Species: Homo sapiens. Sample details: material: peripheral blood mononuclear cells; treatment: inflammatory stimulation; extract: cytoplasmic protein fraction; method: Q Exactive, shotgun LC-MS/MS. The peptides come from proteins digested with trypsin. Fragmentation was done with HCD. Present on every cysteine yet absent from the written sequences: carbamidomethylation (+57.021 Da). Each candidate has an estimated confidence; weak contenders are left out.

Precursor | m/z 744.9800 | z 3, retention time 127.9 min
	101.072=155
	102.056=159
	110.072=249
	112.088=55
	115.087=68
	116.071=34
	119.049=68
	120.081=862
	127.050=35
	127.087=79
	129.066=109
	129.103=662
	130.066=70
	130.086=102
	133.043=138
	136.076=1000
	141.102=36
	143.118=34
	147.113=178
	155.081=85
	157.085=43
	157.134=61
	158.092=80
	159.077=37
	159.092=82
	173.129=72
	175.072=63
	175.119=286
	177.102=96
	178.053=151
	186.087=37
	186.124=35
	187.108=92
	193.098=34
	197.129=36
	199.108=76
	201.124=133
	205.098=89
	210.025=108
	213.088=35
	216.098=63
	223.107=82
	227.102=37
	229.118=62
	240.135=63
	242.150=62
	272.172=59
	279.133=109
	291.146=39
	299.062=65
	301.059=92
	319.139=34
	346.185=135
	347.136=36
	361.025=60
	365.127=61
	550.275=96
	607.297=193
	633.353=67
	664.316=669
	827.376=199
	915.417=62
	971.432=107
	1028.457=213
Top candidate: SSCGFAGGYGGGFGGSYGGGFGGGR
Conf.: 90%
Competing matches: none
Elemental formula: C96H129N29O32S | Intensity explained: 55% | Bond coverage: 9 of 24 | Protein match: Keratin, type II cytoskeletal 2 oral (KRT76, Q01546) | Species: Homo sapiens | Residues whose order the peaks leave open: C3-F13, G15-S16, G20-F21
Matched peaks: 101.072: internal-AG-CO | 112.088: Imm-R-NH3 | 120.081: Imm-F | 129.066: internal-AG | 133.043: Imm-C(cam) | 136.076: Imm-Y | 158.092: y1-NH3 | 175.072: b2 | 175.119: y1 | 177.102: internal-GF-CO | 186.087: internal-AGG | 205.098: internal-GF | 319.139: internal-GGGF | 346.185: y4 | 365.127: internal-CGF | 550.275: y6 | 607.297: y7 | 664.316: y8 | 827.376: y9 | 971.432: y11 | 1028.457: y12